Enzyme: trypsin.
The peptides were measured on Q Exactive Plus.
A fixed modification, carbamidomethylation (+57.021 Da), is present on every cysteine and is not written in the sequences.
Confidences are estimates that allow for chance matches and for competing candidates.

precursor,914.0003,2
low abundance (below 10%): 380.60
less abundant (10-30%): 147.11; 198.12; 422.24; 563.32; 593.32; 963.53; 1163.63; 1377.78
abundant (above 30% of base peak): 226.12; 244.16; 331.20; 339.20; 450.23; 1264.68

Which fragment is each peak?
147.11	y1 +K
244.16	y2 +P
331.20	y3 +S
593.32	y5 +YV
1163.63	y10
1264.68	y11 +T
450.23	b4
563.32	b5 +L
422.24	a4
198.12	int(PQ-CO)
226.12	int(PQ)
339.20	int(LPQ)

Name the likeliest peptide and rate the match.
  [Gln->pyro-Glu]-QLPQLTSLELQYVSPK [99%]